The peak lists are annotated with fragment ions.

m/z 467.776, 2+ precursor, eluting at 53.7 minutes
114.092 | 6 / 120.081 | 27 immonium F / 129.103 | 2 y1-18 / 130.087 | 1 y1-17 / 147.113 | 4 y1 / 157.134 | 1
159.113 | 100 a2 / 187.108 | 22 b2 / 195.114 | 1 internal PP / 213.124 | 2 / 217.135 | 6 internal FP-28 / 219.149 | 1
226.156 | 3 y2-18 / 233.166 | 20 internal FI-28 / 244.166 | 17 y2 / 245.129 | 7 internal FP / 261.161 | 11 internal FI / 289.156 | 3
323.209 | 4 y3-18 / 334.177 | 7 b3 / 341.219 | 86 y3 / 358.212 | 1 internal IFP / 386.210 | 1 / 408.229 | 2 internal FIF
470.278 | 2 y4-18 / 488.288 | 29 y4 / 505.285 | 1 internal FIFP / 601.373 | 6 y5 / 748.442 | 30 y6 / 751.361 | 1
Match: SVFIFPPK, high
Formula: C48H71N9O10
Monoisotopic mass: 933.5324 Da
Share of listed intensity explained: 96%
Bond coverage: 6 of 7
Observed mass: 933.537 Da
Peptide ends: one end was not made by the enzyme

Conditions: Taxon: Homo sapiens. The protein sample was treated with trypsin for digestion. Tandem mass spectra were obtained on Q Exactive by means of HCD fragmentation.